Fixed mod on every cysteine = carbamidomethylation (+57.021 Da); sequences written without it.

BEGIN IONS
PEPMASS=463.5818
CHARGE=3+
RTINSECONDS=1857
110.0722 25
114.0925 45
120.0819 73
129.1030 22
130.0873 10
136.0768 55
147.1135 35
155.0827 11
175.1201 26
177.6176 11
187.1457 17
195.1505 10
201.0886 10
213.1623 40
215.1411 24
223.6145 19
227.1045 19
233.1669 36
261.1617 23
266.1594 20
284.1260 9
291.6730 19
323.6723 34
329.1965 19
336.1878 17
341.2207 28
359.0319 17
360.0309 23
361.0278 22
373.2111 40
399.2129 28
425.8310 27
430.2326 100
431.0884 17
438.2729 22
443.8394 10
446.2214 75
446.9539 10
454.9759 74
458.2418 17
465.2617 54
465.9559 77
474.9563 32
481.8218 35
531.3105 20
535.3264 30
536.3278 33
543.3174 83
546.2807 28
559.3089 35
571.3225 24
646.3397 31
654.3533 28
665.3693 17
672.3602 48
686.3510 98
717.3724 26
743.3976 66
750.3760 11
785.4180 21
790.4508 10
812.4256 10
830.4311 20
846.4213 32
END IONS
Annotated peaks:
mz,ion
430.2326,y4+
543.3174,y5+
446.2214,b4+
743.3976,y7+
672.3602,y6+
373.2111,y3+
559.3089,b5+
147.1135,y1+
323.6723,b6++
846.4213,b8+
646.3397,b6+
654.3533,y6-H2O+
717.3724,b7+
129.1030,y1-H2O+
830.4311,y8+
531.3105,a5+
223.6145,b4++
130.0873,y1-NH3+
812.4256,y8-H2O+
284.1260,int GPE
Hits:
1) ARAM[Oxidation]LSAELGPEK, 99%
Formula: C58H101N17O20S | Calculated monoisotopic mass: 1387.7130 Da | Precursor error: +7.6 ppm | Bonds covered: 8 of 12 | Species: Homo sapiens | Neutral mass: 1387.724 Da

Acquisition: This sample is of Homo sapiens origin. The proteins had been digested by trypsin. Ions fragmented via HCD.